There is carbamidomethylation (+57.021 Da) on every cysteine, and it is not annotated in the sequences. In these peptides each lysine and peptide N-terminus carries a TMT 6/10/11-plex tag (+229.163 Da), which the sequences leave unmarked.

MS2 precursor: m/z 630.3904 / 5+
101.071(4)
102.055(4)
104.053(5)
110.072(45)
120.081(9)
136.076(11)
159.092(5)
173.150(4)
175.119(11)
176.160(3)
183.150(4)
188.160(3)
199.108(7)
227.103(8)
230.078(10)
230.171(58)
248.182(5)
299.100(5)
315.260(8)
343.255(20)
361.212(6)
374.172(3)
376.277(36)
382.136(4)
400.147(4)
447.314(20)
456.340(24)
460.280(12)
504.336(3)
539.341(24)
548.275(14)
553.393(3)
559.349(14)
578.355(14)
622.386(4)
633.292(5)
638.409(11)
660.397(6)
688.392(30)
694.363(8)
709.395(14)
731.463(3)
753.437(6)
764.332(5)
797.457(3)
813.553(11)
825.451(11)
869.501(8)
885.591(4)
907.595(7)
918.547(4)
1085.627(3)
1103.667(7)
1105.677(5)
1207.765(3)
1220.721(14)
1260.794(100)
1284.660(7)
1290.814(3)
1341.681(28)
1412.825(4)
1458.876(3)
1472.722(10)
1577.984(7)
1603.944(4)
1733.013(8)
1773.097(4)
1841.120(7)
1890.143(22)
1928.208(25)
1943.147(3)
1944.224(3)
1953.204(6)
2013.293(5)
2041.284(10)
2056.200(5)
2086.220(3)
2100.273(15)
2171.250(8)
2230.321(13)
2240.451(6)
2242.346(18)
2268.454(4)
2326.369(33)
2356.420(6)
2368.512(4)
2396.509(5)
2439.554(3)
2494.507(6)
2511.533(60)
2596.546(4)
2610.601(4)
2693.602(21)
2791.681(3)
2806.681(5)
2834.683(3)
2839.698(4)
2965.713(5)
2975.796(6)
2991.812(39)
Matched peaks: 101.071 (immonium Q); 136.076 (immonium Y); 230.171 (cleaved tag); 315.260 (a1); 343.255 (b1); 376.277 (y1); 456.340 (b2); 539.341 (y2); 553.393 (b3); 638.409 (y3); 753.437 (y4); 907.595 (b6); 1220.721 (b9); 1577.984 (b10); 1928.208 (y12); 1944.224 (b13)
What it could be:
  ILPPTRPTDKPLRLPLQDVYK: 99%
Elemental formula: C138[13C]12H250N33[15N]3O36; Monoisotopic mass: 3146.9152 Da; Precursor mass error: +0.1 ppm; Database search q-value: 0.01; Residues the ladder does not order: P4-R6, P7-D9, P11-R13, L14-Q17

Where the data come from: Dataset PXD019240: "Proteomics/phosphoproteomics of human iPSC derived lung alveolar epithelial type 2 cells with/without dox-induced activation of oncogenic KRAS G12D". The biological source of the sample is Homo sapiens. The sample: strain: iPSC line with NKX2-1 GFP and SFTPC tdTomato reporters; material: iPSC-derived alveolar epithelial type 2 cells; genotype: doxycycline-inducible KRAS G12D in AAVS1; extract: whole proteome; tmt mix: doxycycline vs vehicle. Digestion was done with trypsin. Measured on Q Exactive HF-X. Fragment m/z values are singly charged equivalents where a charge could be assigned, and as recorded otherwise.